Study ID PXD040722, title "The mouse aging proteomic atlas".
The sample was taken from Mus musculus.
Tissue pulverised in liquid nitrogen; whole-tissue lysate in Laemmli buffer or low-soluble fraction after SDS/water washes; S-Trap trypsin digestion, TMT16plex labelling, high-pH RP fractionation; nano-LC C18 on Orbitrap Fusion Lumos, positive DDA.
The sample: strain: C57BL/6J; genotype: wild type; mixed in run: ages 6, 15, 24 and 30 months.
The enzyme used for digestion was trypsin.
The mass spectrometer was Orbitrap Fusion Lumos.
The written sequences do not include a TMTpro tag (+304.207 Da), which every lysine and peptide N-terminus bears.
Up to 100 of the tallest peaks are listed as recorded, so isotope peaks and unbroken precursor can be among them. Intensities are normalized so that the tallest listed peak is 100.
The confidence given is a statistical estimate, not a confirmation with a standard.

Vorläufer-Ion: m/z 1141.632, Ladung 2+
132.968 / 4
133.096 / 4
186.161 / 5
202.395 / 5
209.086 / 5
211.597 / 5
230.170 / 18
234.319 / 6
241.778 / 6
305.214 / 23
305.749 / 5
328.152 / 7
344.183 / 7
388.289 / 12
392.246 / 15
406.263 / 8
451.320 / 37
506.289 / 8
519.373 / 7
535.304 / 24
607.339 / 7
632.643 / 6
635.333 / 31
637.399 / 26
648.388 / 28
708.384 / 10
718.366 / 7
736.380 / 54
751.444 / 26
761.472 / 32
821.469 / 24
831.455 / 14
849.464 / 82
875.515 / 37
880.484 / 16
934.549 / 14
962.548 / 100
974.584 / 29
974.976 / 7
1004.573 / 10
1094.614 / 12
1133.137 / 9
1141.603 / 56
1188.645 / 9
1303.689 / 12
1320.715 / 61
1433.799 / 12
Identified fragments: y(1) (451.320); y(2) (637.399); y(3) (751.444); y(4) (880.484); y(6) (1094.614); y(8) (1320.715); y(9) (1433.799); b(1) (392.246); b(3) (506.289); b(4) (635.333); b(5) (736.380); b(6) (849.464); b(7) (962.548); b(9) (1188.645); y(8)-NH3 (1303.689); b(5)-H2O (718.366); b(6)-H2O (831.455); a(4) (607.339); a(5) (708.384); a(6) (821.469); a(7) (934.549); internal PET (328.152); internal ETL (344.183); intact tag (305.214)
Rank 1: SGGETLLPETLENWK
Assignment confidence: almost certain, 99%
Monoisotopic mass: 2281.2451 Da; Bond coverage: 11 of 14; Protein's organism: Mus musculus; Precursor neutral mass: 2281.249 Da; Termini: one end was not made by the enzyme